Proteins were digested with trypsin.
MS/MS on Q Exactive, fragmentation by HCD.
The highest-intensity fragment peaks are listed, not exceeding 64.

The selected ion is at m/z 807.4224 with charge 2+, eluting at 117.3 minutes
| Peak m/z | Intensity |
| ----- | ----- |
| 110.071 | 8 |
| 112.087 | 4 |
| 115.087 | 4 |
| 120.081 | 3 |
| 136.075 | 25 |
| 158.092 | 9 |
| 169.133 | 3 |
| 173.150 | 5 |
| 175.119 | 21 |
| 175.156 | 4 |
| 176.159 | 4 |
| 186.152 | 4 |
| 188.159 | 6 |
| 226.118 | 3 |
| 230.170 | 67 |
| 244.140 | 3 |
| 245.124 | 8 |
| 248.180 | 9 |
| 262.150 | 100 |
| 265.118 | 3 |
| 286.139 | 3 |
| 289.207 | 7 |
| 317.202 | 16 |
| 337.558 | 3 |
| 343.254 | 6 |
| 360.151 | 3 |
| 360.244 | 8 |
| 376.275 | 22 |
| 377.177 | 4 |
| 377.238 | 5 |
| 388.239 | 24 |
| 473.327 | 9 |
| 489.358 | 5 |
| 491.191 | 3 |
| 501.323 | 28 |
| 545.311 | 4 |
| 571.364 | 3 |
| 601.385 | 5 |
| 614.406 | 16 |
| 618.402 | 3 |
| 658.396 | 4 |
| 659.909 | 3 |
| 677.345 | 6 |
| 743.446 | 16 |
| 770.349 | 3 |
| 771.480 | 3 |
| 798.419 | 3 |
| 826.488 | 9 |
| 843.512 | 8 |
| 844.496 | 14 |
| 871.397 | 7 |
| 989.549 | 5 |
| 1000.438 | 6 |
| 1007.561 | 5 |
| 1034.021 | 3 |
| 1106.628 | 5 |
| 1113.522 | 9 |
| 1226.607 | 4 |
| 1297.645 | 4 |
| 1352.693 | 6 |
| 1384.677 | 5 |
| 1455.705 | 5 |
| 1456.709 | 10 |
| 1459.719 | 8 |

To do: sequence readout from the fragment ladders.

The precursor appears at m/z 807.4224 with charge 2+; its neutral mass is 1612.830 Da.

y series read C-terminus first; origin at water plus a proton (19.018):
y1 175.119: +156.101 = R
y2 262.150: +87.031 = S
y3 377.177: +115.027 = D
y 770.349: +393.172 = a stretch that the mass alone does not identify
y 871.397: +101.048 = T
y 1000.438: +129.041 = E
y 1113.522: +113.084 = L/I
y 1226.607: +113.085 = L/I
y 1297.645: +71.038 = A
Remainder from the last y ion to MH+: 316.19 = S with the terminal +229.16

b series, reading in from the N-terminus, initial value a proton (1.007):
b1 317.202: +316.195 = S with the terminal +229.16
b2 388.239: +71.037 = A
b3 501.323: +113.084 = L/I
b4 614.406: +113.083 = L/I
b5 743.446: +129.040 = E
b6 844.496: +101.050 = T
b7 1007.561: +163.065 = Y
b8 1106.628: +99.067 = V
b10 1352.693: +246.065 = tentatively D + M, order unknown
Gap from the last b ion to MH+ - H2O: 243.13 = tentatively R + S, order unknown

Joining the ladders at b 1106.628 and y 377.177: 131.04 = M

The spectrum matches [TMT6plex]-SAIIETYVMDSR, whose calculated mass is 1612.833 Da. Caveat: nothing in these steps tells L from I.

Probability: 99%
Ion assignments: 262.150 -> y(2), 230.170 -> cleaved tag, 501.323 -> b(3), 136.075 -> immonium Y, 388.239 -> b(2), 175.119 -> y(1), 614.406 -> b(4), 743.446 -> b(5), 317.202 -> b(1), 844.496 -> b(6), 473.327 -> a(3), 1113.522 -> y(9), 158.092 -> y(1)-NH3, 826.488 -> b(6)-H2O, 245.124 -> y(2)-NH3, 360.244 -> a(2), 871.397 -> y(7), 289.207 -> a(1), 1352.693 -> b(10), 1000.438 -> y(8), 1007.561 -> b(7), 989.549 -> b(7)-H2O, 1106.628 -> b(8), 1297.645 -> y(11), 1226.607 -> y(10), 112.087 -> immonium R-NH3, 377.177 -> y(3), 491.191 -> y(4)-NH3, 360.151 -> y(3)-NH3, 798.419 -> parent-H2O^2, 770.349 -> y(6), 265.118 -> int. TY, 244.140 -> y(2)-H2O
Probably co-isolated: [TMT6plex]-LVESLPQEIK[TMT6plex]/2 at m/z 807.50, with 376.275 -> y(1), 489.358 -> y(2), 571.364 -> b(3), 618.402 -> y(3), 658.396 -> b(4), 771.480 -> b(5), 843.512 -> y(5)